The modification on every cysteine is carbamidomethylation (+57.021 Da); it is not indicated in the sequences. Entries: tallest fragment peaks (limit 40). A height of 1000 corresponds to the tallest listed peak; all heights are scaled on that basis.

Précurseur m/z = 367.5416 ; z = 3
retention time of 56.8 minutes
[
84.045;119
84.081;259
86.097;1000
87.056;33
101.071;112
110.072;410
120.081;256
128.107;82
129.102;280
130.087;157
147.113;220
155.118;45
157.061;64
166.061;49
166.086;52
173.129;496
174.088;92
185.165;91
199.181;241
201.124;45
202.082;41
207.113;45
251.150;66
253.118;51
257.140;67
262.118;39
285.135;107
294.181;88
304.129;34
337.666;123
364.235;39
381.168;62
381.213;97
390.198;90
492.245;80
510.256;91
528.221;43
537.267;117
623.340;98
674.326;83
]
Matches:
1) TVIIHFNEK (99%)
Modifications: none
Formula: C51H81N13O14
Theoretical neutral mass: 1099.6026 Da
Precursor mass error: +0.3 ppm
Species: Staphylococcus aureus
Neutral mass: 1099.603 Da
Stretches of unproven order: T1-V2, N7-E8
Assigned peaks:
ion	m/z
imm(L/I)	86.097
a(2)	173.129
imm(H)	110.072
y(1)-H2O	129.102
imm(K-NH3)	84.081
imm(F)	120.081
y(1)	147.113
y(1)-NH3	130.087
y(5)²⁺	337.666
imm(E-H2O)	84.045
y(4)	537.267
internal HF	285.135
y(3)	390.198
y(5)	674.326
internal HF-CO	257.140
internal IH	251.150
b(2)	201.124
internal HFNE	528.221
internal FN	262.118
internal IIH	364.235
imm(N)	87.056

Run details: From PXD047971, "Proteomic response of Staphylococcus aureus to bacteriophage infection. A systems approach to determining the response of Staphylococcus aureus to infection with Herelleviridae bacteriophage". The analysed material came from Staphylococcus aureus. The sample: strain: SA191REV (sequence type 239); material: cells; medium: LB. Digestion protease: trypsin. Acquired on Q Exactive HF.